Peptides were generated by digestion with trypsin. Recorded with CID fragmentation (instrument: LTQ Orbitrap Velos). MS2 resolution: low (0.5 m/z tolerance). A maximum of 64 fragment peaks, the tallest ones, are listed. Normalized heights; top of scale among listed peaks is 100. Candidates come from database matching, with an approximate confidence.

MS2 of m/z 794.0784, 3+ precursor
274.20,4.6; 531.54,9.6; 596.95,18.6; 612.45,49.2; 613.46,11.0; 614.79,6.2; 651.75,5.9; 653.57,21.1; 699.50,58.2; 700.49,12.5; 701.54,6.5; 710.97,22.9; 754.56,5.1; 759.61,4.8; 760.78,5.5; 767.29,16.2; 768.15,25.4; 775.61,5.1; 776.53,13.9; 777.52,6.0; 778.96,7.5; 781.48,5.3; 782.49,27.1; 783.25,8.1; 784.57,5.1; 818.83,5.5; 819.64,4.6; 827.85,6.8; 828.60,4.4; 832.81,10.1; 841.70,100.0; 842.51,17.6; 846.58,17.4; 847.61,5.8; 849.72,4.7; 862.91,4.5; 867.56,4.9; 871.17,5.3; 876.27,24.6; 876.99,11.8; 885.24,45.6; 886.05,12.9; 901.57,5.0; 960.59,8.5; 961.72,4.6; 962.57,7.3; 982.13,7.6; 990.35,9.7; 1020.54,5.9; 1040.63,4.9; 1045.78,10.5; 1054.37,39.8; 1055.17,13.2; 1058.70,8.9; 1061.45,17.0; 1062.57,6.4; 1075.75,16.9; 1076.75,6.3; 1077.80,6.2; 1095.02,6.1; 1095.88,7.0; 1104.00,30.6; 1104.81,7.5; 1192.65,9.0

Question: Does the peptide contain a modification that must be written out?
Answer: Yes. Modification entry: oxidation on M2.

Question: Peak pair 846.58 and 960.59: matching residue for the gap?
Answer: The gap equals 114.01 and corresponds to asparagine (N), which has a residue mass of 114.04.

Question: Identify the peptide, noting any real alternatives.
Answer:
- AM[Oxidation]VYRPDIVMLDNFSPLQVR, 0.95

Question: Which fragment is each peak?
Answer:
274.20 y2+
612.45 y5+
699.50 y6+
846.58 y7+
960.59 y8+
1075.75 y9+
962.57 b8+
531.54 b9++
1192.65 b10+
596.95 b10++
653.57 b11++
710.97 b12++
768.15 b13++
841.70 b14++
885.24 b15++
990.35 b17++
1054.37 b18++
1104.00 b19++
613.46 y5+ iso1
700.49 y6+ iso1
847.61 y7+ iso1
961.72 y8+ iso1
1076.75 y9+ iso1

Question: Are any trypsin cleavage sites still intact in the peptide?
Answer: No.

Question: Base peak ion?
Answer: The ion b14++ accounts for m/z 841.70: the first 14 residues (AMVYRPDIVMLDNF), charge 2+.